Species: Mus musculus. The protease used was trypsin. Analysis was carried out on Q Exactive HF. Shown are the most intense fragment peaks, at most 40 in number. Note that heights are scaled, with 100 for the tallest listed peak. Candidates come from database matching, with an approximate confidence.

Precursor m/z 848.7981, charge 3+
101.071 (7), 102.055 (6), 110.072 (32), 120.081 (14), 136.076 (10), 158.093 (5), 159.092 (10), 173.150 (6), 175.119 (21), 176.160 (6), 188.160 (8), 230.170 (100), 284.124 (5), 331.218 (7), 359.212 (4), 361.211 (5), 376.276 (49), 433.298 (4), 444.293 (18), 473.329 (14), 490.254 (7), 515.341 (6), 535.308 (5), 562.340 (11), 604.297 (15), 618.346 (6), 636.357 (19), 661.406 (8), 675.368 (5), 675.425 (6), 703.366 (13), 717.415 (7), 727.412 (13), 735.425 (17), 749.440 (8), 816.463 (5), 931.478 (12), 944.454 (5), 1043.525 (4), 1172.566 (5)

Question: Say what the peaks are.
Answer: y1 175.119; y4 444.293; y7 727.412; b1 361.211; b2 490.254; b3 604.297; b4 703.366; b6 931.478; y1-NH3 158.093; a4 675.368; int PAD 284.124; immonium Q 101.071; immonium E 102.055; tag ion 230.170

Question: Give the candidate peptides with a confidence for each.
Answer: [TMT6plex]-MENVIDQC[Carbamidomethyl]LQK[TMT6plex]PADVIGR (prob. 99%)

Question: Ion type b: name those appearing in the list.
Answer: b1, b2, b3, b4 and b6.

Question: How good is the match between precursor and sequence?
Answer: Computed m/z 848.7941, giving +4.7 ppm error.

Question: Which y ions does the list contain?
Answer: y1, y4 and y7.